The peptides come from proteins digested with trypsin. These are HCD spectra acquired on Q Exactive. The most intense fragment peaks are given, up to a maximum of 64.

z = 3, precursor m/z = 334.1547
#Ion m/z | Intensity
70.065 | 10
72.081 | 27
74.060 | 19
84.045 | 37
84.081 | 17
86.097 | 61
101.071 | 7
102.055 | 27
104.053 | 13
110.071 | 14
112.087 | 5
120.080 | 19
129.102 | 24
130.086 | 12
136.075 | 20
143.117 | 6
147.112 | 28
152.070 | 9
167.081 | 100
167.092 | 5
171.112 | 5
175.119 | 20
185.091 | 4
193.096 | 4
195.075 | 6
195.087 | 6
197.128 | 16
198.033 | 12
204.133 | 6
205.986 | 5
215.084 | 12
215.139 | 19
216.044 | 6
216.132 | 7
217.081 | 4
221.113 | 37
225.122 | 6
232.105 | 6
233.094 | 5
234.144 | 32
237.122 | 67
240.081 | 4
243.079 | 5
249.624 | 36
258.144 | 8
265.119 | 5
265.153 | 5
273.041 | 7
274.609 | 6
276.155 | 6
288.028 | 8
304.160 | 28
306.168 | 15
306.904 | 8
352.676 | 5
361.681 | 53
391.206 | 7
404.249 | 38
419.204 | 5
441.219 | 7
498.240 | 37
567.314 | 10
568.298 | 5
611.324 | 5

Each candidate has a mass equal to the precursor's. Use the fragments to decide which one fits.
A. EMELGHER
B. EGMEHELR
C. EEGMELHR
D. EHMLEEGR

Best fit: A
Ion types: b and y; matched: 8 for A, 1 for B, 1 for C and 1 for D.

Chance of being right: 99%
Fragment annotation: [(175.119, "y1"), (304.160, "y2"), (441.219, "y3"), (221.113, "y3 2+"), (498.240, "y4"), (249.624, "y4 2+"), (611.324, "y5"), (306.168, "y5 2+"), (361.681, "y6-H2O 2+"), (243.079, "b2-H2O"), (102.055, "a1"), (233.094, "a2"), (84.045, "imm E-H2O"), (86.097, "imm L/I"), (104.053, "imm M"), (110.071, "imm H"), (112.087, "imm R-NH3")]